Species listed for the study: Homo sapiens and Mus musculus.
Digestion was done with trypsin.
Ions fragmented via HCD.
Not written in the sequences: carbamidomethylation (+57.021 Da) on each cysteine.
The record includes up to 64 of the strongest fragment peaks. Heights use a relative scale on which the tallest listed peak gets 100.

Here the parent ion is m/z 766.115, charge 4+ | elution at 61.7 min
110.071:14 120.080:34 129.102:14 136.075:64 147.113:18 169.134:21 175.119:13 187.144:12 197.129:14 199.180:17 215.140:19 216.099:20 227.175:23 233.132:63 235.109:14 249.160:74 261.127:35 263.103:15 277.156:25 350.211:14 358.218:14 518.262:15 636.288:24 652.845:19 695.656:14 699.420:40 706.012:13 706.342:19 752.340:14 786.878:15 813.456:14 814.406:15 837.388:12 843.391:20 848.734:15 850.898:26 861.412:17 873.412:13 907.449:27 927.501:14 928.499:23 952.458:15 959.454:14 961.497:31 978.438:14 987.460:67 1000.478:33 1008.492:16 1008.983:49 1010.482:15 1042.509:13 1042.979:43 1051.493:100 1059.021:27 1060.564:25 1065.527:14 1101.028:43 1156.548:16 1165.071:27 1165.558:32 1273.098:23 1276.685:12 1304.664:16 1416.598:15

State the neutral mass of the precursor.
Using (m/z − 1.00728) × 4, the mass is 3060.431 Da.

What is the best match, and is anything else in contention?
{"M[Oxidation]LSAVSQQVQCIQEALREHSNPNYDK": "almost certain"}

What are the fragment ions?
1051.493 [y17²⁺]; 987.460 [y16²⁺]; 136.075 [Imm-Y]; 233.132 [a2]; 1101.028 [y18²⁺]; 1042.979 [y17-NH3²⁺]; 261.127 [b2]; 907.449 [y15²⁺]; 1165.071 [y19²⁺]; 850.898 [y14²⁺]; 636.288 [y5]; 216.099 [internal SQ]; 843.391 [b8-H2O]; 147.113 [y1]; 861.412 [b8]; 1156.548 [b20²⁺]; 786.878 [y13²⁺]; 848.734 [y21³⁺]; 518.262 [b5]; 129.102 [y1-H2O]; 197.129 [b2-CH4SO]; 110.071 [Imm-H]; 978.438 [y16-H2O²⁺]; 837.388 [y7]

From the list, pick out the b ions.
b2, b5, b8 and b20.

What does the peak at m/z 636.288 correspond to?
That peak, m/z 636.288, is y5: the last 5 residues (PNYDK), charge 1+.

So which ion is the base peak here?
The annotation at m/z 1051.493 is y17²⁺, which stands for the last 17 residues (QCIQEALREHSNPNYDK), charge 2+.